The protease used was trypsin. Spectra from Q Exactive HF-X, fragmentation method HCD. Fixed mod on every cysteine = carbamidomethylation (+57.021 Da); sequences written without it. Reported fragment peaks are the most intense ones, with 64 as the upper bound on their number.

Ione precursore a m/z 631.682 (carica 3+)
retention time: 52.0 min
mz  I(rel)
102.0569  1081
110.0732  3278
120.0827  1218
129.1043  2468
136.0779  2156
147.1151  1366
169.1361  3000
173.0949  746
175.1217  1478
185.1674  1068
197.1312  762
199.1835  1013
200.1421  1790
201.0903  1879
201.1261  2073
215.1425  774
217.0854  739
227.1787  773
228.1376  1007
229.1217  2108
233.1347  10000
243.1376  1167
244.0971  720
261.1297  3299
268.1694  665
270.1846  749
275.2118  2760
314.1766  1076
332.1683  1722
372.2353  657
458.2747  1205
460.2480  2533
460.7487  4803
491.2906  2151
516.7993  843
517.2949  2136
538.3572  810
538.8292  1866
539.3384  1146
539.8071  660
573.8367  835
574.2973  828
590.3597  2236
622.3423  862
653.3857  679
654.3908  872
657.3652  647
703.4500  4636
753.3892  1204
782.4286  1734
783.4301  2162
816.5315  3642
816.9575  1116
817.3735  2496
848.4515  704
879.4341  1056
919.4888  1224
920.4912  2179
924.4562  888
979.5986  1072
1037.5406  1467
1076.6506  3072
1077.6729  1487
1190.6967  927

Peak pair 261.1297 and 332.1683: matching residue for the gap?
Difference 71.0386, in line with alanine (A) (residue mass 71.0371).

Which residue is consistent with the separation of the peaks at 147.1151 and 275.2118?
Subtraction gives 128.0967, which matches the residue mass of lysine (K) (128.0950).

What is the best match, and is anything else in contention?
M[+15.9949]IAELENPYILVTDKK, probability 99%

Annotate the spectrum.
a2: 233.1347
y6: 703.4500
y7: 816.5315
b2: 261.1297
y9: 1076.6506
y2: 275.2118
y1-H2O: 129.1043
y5: 590.3597
Imm-Y: 136.0779
y4: 491.2906
y9²⁺: 538.8292
b3: 332.1683
y1: 147.1151
b7-CH4SO: 753.3892
y14²⁺: 816.9575
Imm-E: 102.0569
int IAE: 314.1766
y8: 979.5986
y10: 1190.6967
b5: 574.2973
b2-CH4SO: 197.1312
b3-CH4SO: 268.1694

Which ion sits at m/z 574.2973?
m/z 574.2973 = b5; the first 5 residues (MIAEL), charge 1+.

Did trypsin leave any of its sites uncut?
Yes, 1; the enzyme did not cut after K15.

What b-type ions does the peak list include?
b2, b3 and b5.